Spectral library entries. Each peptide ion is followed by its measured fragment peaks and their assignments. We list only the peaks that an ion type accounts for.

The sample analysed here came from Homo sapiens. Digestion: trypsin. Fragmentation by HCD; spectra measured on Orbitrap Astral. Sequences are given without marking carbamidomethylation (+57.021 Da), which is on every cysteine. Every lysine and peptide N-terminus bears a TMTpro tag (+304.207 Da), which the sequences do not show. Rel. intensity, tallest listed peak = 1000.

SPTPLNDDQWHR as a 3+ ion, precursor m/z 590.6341
110.0708 -> I=233 = imm. H
159.0930 -> I=84 = imm. W
175.1187 -> I=445 = y(1)
183.1491 -> I=237 = int PL-CO
211.1438 -> I=127 = int PL
230.0762 -> I=83 = int ND
295.1502 -> I=97 = y(2)-NH3
305.2137 -> I=80 = whole tag
312.1764 -> I=179 = y(2)
325.1864 -> I=77 = int PLN
392.2458 -> I=1000 = b(1)
440.2133 -> I=88 = int PLND
481.2305 -> I=56 = y(3)-NH3
485.7087 -> I=68 = y(7)(2+)
498.2563 -> I=287 = y(3)
562.3532 -> I=218 = a(3)
572.3365 -> I=534 = b(3)-H2O
609.2880 -> I=66 = y(4)-NH3
626.3141 -> I=318 = y(4)
741.3394 -> I=143 = y(5)
856.3669 -> I=290 = y(6)
953.3867 -> I=174 = y(7)-NH3
970.4122 -> I=698 = y(7)
1066.4683 -> I=75 = y(8)-NH3
1083.4937 -> I=154 = y(8)
1163.5208 -> I=60 = y(9)-NH3
1180.5543 -> I=164 = y(9)
1272.6436 -> I=63 = b(9)
Reliability: secure